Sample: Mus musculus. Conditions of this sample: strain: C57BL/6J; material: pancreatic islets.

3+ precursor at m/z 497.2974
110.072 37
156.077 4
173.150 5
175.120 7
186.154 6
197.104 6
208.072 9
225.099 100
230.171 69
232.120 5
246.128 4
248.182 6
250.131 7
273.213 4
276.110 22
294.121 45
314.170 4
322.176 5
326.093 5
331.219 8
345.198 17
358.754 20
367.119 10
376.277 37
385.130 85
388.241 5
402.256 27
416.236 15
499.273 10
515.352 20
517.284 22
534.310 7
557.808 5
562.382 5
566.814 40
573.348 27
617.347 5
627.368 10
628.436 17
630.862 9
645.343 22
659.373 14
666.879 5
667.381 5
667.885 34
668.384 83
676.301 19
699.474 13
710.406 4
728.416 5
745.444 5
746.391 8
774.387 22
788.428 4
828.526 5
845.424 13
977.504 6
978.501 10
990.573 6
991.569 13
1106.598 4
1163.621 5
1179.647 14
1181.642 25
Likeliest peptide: (+229.16)-N(+0.98)ATQEALRK(+229.16)
Conf.: confident
PTMs: a TMT 6/10/11-plex tag on the N-terminus, deamidation on N1 and a TMT 6/10/11-plex tag on K9 | Molecular formula: C58[13C]8H114N16[15N]2O20 | Calculated monoisotopic mass: 1488.8666 Da | Precursor error: +2.5 ppm | Matched intensity: 32% | Taxon: Mus musculus | Order not shown by the fragments: L7-R8
Ion assignments: 230.171 whole tag | 376.277 y1 | 573.348 y8++ | 774.387 b5 | 517.284 b3 | 645.343 b4 | 358.754 y4++ | 515.352 y2-NH3 | 628.436 y3-NH3 | 345.198 b1 | 416.236 b2 | 845.424 b6 | 699.474 y4-NH3 | 499.273 b3-H2O | 746.391 a5 | 557.808 b8++ | 617.347 a4 | 388.241 a2 | 745.444 precursor++ | 314.170 int(EAL)